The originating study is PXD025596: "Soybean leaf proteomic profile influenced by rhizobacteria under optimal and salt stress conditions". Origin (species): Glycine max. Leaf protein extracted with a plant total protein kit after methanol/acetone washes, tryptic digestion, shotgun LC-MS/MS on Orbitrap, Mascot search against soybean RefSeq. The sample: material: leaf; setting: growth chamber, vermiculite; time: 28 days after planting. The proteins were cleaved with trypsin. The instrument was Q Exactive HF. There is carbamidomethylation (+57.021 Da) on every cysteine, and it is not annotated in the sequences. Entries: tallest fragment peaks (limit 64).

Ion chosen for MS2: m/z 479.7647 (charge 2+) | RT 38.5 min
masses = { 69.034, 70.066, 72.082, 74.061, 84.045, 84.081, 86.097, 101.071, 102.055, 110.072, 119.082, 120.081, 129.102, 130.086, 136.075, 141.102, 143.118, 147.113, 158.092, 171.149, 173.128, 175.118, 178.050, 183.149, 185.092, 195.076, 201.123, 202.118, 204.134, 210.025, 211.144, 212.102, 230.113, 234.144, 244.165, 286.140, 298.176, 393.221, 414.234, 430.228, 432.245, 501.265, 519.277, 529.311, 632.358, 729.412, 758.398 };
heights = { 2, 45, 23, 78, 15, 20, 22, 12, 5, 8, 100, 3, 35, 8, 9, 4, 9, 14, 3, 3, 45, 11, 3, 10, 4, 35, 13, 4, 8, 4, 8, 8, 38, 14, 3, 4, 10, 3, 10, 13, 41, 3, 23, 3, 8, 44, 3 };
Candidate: TQPLSPTSK
Estimated probability: 99%
Alternative assignments: nothing close
Calculated monoisotopic mass: 957.5131 Da | Precursor mass error: +1.8 ppm | Intensity explained: 68% | Bonds covered: 6 of 8 | Protein match: Phosphatidylinositol-specific phospholipase C X domain-containing protein (LOC100798507, A0A0R0HMK4) | Neutral mass: 957.515 Da | Stretches of unproven order: T1-Q2, P6-T7
Matched peaks: 70.066 = imm(P) | 74.061 = a1 | 84.045 = imm(Q-NH3) | 84.081 = imm(K-NH3) | 86.097 = imm(L/I) | 101.071 = imm(Q) | 129.102 = y1-H2O | 130.086 = y1-NH3 | 147.113 = y1 | 173.128 = internal LS-CO | 183.149 = internal PL-CO | 185.092 = internal SP | 201.123 = internal LS | 202.118 = a2 | 211.144 = internal PL | 212.102 = b2-H2O | 230.113 = b2 | 234.144 = y2 | 286.140 = internal SPT | 298.176 = internal PLS | 414.234 = y4-H2O | 432.245 = y4 | 501.265 = y5-H2O | 519.277 = y5 | 632.358 = y6 | 729.412 = y7